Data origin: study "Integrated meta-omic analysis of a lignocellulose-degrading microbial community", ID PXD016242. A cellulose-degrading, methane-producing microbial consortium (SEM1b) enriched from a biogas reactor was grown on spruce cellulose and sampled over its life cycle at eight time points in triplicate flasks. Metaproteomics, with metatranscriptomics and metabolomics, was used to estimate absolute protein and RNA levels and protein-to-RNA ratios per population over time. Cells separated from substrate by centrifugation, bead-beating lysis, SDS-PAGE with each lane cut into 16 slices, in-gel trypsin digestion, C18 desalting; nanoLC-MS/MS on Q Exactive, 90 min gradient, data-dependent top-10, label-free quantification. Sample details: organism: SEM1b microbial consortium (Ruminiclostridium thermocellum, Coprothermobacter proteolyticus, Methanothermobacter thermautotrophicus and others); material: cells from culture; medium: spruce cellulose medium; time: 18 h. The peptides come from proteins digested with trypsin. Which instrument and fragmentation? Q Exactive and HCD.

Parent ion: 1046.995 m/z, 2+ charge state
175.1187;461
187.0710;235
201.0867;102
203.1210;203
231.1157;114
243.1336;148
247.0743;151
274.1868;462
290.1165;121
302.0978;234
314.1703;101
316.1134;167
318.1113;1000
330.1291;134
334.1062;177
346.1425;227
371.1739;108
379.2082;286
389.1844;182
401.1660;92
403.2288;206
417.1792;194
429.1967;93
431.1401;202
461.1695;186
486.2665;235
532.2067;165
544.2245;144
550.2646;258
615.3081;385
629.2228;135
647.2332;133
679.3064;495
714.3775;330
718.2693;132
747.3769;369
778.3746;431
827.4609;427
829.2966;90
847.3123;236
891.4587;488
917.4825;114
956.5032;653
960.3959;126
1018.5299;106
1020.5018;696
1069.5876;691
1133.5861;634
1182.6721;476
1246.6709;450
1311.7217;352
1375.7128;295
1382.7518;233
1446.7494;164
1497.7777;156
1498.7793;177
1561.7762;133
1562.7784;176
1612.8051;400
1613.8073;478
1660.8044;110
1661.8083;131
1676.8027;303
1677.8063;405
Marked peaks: 175.1187 = y1 +R; 274.1868 = y2 +V; 403.2288 = y3 +E; 550.2646 = y4 +M(+15.99); 679.3064 = y5 +E; 778.3746 = y6 +V; 891.4587 = y7 +L; 1020.5018 = y8 +E; 1133.5861 = y9 +I; 1246.6709 = y10 +L; 1375.7128 = y11 +E; 1446.7494 = y12 +A; 1561.7762 = y13 +D; 1676.8027 = y14 +D; 187.0710 = b2 +AD; 318.1113 = b3 +M; 417.1792 = b4 +V; 532.2067 = b5 +D; 647.2332 = b6 +D; 718.2693 = b7 +A; 847.3123 = b8 +E; 960.3959 = b9 +L; 486.2665 = y4-CH4SO; 615.3081 = y5-CH4SO; 714.3775 = y6-CH4SO; 827.4609 = y7-CH4SO; 956.5032 = y8-CH4SO; 1069.5876 = y9-CH4SO; 1182.6721 = y10-CH4SO; 1311.7217 = y11-CH4SO; 1382.7518 = y12-CH4SO; 1497.7777 = y13-CH4SO; 1612.8051 = y14-CH4SO; 629.2228 = b6-H2O; 829.2966 = b8-H2O; 290.1165 = a3; 389.1844 = a4; 201.0867 = AE internal; 203.1210 = MV-CO internal; 231.1157 = MV internal; 243.1336 = EL internal; 247.0743 = DM internal; 302.0978 = DDA internal; 314.1703 = AEL internal; 316.1134 = DAE internal; 330.1291 = VDD internal; 346.1425 = DMV internal; 401.1660 = VDDA internal; 429.1967 = DAEL internal; 431.1401 = DDAE internal; 461.1695 = DMVD internal; 1498.7793 = y13-CH4SO iso1; 1562.7784 = y13 iso1; 1613.8073 = y14-CH4SO iso1; 1677.8063 = y14 iso1
Likeliest peptide: ADMVDDAELIELVEM(+15.99)EVR
Chance of being right: 0.75
Lower-ranked matches: another sequence or form, 0.25